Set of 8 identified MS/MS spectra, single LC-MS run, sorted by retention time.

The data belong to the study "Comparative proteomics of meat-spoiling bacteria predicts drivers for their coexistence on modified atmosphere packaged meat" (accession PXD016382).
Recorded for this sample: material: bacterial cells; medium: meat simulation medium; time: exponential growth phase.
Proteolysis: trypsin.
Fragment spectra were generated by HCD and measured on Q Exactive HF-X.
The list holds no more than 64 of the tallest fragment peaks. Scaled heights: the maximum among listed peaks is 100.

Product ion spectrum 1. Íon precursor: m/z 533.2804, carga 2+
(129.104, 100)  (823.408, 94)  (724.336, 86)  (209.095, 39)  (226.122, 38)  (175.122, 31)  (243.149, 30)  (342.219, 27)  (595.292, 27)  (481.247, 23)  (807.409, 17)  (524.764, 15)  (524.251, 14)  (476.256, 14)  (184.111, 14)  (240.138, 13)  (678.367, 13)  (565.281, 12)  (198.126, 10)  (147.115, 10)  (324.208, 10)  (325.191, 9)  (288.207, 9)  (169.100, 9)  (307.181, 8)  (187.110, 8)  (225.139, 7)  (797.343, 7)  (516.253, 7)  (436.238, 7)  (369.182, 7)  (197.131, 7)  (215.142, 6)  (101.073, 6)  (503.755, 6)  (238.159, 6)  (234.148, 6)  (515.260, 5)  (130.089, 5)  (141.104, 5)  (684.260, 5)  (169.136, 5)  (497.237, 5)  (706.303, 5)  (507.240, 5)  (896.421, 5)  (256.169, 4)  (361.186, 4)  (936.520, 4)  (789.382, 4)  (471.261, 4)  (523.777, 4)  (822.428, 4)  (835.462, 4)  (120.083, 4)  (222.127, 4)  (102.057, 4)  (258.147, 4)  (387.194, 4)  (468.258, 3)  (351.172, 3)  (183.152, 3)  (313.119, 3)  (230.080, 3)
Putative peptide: EKEIEFNR at M+1
P(correct): 99%
Assigned peaks:
* 102.057 = a1
* 120.083 = imm F
* 175.122 = y1
* 240.138 = b2-18
* 258.147 = b2
* 369.182 = b3-18
* 387.194 = b3
* 436.238 = y3
* 468.258 = y7(2+)
* 523.777 = parent-18(2+)
* 565.281 = y4
* 678.367 = y5
* 807.409 = y6

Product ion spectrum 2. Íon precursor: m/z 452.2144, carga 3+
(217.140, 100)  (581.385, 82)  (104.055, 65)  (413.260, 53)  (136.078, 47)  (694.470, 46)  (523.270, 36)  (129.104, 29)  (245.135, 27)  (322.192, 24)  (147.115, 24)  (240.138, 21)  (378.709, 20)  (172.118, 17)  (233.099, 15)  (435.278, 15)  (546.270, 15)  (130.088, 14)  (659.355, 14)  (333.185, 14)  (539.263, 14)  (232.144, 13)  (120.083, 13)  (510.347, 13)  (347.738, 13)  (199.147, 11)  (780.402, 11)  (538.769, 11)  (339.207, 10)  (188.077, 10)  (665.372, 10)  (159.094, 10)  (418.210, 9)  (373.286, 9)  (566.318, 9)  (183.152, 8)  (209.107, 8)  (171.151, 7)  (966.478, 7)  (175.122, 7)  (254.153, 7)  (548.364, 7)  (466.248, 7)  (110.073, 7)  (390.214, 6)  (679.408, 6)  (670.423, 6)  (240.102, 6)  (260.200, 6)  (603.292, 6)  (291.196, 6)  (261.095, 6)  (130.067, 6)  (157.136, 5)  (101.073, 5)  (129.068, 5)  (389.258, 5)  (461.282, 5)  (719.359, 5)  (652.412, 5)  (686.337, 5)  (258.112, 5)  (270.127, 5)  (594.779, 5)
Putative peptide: MEQWN(+0.98)GFKGEK
P(correct): 90%
Assigned peaks:
* 101.073 = imm Q
* 104.055 = imm M
* 120.083 = imm F
* 129.104 = y1-18
* 130.088 = y1-17
* 147.115 = y1
* 159.094 = imm W
* 233.099 = a2
* 261.095 = b2
* 333.185 = y3
* 461.282 = y4
* 538.769 = y9-18(2+)
* 539.263 = y9-17(2+)
* 603.292 = y10-18(2+)
* 665.372 = y6
* 780.402 = y7
* 966.478 = y8

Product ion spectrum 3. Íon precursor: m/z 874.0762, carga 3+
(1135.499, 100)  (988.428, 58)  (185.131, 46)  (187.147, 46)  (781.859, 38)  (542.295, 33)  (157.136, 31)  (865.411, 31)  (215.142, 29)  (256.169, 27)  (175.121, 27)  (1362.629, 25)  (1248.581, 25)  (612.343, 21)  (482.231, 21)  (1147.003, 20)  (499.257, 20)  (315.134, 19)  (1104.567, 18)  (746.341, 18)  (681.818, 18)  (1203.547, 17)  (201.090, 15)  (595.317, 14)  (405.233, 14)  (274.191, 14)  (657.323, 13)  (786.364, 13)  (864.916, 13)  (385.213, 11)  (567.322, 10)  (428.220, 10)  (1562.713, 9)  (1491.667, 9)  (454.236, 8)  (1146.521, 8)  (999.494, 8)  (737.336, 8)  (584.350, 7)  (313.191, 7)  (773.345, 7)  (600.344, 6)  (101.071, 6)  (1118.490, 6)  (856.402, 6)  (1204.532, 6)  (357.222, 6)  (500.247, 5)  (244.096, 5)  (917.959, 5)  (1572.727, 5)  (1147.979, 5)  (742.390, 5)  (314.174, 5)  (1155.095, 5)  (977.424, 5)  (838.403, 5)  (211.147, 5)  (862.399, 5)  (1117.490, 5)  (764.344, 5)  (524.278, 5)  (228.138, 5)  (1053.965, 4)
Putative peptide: TIIGEDC(+57.02)FIGAHSEIN(+0.98)NC(+57.02)QIGDR
P(correct): 85%
Assigned peaks:
* 101.071 = imm Q
* 175.121 = y1
* 187.147 = a2
* 215.142 = b2
* 786.364 = y14(2+)
* 862.399 = y7
* 977.424 = y8
* 1053.965 = y18(2+)
* 1118.490 = y19(2+)
* 1147.003 = y20(2+)
* 1203.547 = y21(2+)

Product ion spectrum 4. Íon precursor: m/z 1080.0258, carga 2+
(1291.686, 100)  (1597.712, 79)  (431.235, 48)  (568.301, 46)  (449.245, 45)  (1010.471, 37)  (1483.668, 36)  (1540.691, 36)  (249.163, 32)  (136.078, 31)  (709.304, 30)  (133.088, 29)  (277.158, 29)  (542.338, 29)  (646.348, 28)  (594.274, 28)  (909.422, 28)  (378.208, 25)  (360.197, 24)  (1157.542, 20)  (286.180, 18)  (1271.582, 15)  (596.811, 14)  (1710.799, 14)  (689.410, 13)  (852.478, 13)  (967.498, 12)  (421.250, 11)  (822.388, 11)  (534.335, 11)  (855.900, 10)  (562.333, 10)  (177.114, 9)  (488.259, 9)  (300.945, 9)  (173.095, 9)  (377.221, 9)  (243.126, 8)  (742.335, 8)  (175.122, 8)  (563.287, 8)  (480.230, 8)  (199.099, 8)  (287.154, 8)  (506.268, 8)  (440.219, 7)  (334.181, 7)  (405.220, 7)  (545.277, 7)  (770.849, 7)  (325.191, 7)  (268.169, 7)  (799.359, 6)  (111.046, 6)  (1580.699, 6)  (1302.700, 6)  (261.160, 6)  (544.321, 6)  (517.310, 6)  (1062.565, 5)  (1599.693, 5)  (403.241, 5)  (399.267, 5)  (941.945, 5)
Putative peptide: YITALGGPDNFTSIDNCTTR
P(correct): 99%
Assigned peaks:
* 136.078 = imm Y
* 173.095 = TA internal
* 175.122 = y1
* 249.163 = a2
* 268.169 = ITA-18 internal
* 277.158 = b2
* 286.180 = ITA internal
* 325.191 = LGGP internal
* 360.197 = b3-18
* 377.221 = y3
* 378.208 = b3
* 399.267 = ITAL internal
* 421.250 = a4
* 431.235 = b4-18
* 449.245 = b4
* 480.230 = y4
* 534.335 = a5
* 544.321 = b5-18
* 562.333 = b5
* 594.274 = y5
* 709.304 = y6
* 742.335 = y13(2+)
* 770.849 = y14(2+)
* 799.359 = y15(2+)
* 822.388 = y7
* 855.900 = y16(2+)
* 909.422 = y8
* 941.945 = y18(2+)
* 1010.471 = y9
* 1157.542 = y10
* 1271.582 = y11
* 1483.668 = y13
* 1540.691 = y14
* 1580.699 = y15-17
* 1597.712 = y15
* 1710.799 = y16

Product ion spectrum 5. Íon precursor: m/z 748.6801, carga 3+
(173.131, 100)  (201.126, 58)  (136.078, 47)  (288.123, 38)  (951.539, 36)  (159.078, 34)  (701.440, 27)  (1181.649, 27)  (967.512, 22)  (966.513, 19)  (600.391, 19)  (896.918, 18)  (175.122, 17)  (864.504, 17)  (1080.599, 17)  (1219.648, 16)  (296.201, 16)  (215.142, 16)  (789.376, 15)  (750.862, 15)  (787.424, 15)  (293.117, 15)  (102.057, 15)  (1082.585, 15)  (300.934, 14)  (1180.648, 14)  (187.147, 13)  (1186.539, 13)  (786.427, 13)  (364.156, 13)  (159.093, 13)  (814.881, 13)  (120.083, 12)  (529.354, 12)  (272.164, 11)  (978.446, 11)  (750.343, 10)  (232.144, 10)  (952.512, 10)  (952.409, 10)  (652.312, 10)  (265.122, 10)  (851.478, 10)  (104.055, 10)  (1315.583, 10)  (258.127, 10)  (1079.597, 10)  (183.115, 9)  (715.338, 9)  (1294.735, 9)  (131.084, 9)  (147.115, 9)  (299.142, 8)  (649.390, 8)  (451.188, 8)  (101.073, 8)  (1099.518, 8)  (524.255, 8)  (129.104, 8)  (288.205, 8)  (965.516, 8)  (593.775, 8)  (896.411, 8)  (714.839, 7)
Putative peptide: TGEYYEALESFYHQYEGR at M+2
P(correct): 99%
Assigned peaks:
* 101.073 = imm Q
* 102.057 = imm E
* 120.083 = imm F
* 131.084 = a2
* 136.078 = imm Y
* 159.078 = b2
* 175.122 = y1
* 232.144 = y2
* 288.123 = b3
* 364.156 = YEA internal
* 451.188 = b4
* 524.255 = y4
* 593.775 = y9(2+)
* 652.312 = y5
* 714.839 = y11(2+)
* 715.338 = y11(2+) iso1
* 789.376 = y6
* 814.881 = y13(2+)
* 896.411 = y14(2+)
* 896.918 = y14(2+) iso1
* 1099.518 = y8
* 1186.539 = y9
* 1315.583 = y10

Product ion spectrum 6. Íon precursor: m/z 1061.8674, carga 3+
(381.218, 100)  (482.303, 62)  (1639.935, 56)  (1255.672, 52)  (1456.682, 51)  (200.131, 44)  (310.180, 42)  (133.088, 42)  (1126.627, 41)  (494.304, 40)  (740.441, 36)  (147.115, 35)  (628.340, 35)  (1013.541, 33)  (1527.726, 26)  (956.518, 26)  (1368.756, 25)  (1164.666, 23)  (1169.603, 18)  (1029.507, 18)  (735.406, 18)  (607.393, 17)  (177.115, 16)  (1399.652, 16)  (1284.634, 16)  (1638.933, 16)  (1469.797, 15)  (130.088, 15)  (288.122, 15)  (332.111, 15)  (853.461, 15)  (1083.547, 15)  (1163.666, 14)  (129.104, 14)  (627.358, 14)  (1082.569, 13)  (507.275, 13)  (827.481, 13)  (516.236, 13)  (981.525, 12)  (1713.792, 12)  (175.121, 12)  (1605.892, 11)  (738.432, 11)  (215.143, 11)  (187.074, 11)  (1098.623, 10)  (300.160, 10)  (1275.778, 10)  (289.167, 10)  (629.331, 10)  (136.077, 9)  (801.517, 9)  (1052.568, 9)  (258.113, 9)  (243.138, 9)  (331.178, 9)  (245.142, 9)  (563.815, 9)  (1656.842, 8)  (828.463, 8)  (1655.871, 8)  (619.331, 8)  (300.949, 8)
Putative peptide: IIRDEISEGIELTGEAGDDSTQDMLIAYK at M+1
P(correct): 99%
Assigned peaks:
* 129.104 = y1-18
* 130.088 = y1-17
* 136.077 = imm Y
* 147.115 = y1
* 187.074 = EG internal
* 215.143 = LT internal
* 243.138 = EI internal
* 258.113 = GEA internal
* 288.122 = TGE internal
* 300.160 = EGI internal
* 310.180 = y2
* 381.218 = y3
* 494.304 = y4
* 507.275 = b9(2+)
* 563.815 = b10(2+)
* 607.393 = y5
* 619.331 = b11-18(2+)
* 627.358 = b5
* 628.340 = b11(2+)
* 735.406 = b13(2+)
* 738.432 = y6
* 740.441 = b6
* 827.481 = b7
* 853.461 = y7
* 956.518 = b8
* 981.525 = y8
* 1013.541 = b9
* 1082.569 = y9
* 1126.627 = b10
* 1169.603 = y10
* 1255.672 = b11
* 1284.634 = y11
* 1368.756 = b12
* 1399.652 = y12
* 1456.682 = y13
* 1469.797 = b13
* 1527.726 = y14
* 1655.871 = b15
* 1713.792 = y16

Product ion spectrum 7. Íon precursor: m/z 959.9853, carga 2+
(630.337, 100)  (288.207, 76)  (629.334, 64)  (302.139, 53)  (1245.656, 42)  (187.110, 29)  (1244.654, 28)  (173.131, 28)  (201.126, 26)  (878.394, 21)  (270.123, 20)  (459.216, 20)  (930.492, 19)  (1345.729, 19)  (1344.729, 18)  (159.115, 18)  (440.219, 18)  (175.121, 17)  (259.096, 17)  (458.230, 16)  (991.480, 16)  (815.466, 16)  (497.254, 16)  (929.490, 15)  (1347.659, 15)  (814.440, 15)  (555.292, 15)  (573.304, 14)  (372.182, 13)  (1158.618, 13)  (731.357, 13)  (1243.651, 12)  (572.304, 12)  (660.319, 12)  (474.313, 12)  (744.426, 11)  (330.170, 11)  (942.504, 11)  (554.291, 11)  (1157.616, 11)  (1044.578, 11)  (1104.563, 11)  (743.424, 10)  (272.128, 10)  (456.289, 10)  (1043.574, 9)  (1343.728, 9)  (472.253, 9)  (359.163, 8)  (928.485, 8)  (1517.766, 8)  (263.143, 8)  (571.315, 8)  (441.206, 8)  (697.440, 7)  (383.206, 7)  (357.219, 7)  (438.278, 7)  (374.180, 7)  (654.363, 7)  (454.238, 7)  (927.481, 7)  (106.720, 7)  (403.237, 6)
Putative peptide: SVDVGINELIM(+15.99)AYNLHN at M+1
P(correct): 99%
Assigned peaks:
* 159.115 = a2
* 187.110 = b2
* 270.123 = y2
* 272.128 = DVG internal
* 302.139 = b3
* 383.206 = y3
* 440.219 = b5-18
* 458.230 = b5
* 497.254 = y4
* 571.315 = b6
* 660.319 = y5
* 731.357 = y6
* 878.394 = y7
* 927.481 = y8-64
* 928.485 = y8-64 iso1
* 991.480 = y8
* 1104.563 = y9
* 1347.659 = y11
* 1517.766 = y13

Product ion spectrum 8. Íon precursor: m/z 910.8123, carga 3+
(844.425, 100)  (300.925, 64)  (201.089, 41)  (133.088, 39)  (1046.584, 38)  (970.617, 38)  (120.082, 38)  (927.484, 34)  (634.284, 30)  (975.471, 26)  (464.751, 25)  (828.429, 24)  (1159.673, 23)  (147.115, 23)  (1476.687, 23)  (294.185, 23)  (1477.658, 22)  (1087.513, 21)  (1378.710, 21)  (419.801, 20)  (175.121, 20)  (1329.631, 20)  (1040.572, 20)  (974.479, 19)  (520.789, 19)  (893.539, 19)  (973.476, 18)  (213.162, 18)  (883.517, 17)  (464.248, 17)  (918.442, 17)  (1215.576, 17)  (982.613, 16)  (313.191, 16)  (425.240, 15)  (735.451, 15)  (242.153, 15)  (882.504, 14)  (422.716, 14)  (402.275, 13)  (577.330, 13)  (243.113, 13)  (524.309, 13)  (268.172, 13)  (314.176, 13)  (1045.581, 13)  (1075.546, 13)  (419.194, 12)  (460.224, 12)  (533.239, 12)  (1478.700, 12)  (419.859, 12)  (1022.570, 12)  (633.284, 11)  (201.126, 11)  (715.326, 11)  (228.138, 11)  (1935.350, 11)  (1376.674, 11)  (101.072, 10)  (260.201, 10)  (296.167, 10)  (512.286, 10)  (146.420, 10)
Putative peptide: QALSEADLVLLVFNQNEPLTNEDR at M+2
P(correct): 99%
Assigned peaks:
* 101.072 = a1
* 120.082 = imm F
* 175.121 = y1
* 296.167 = b3-17
* 313.191 = b3
* 419.194 = y3
* 422.716 = y7(2+)
* 533.239 = y4
* 634.284 = y5
* 715.326 = b7
* 828.429 = b8
* 844.425 = y7
* 927.484 = b9
* 973.476 = y8
* 974.479 = y8 iso1
* 1022.570 = b10-18
* 1040.572 = b10
* 1087.513 = y9
* 1215.576 = y10
* 1329.631 = y11
* 1476.687 = y12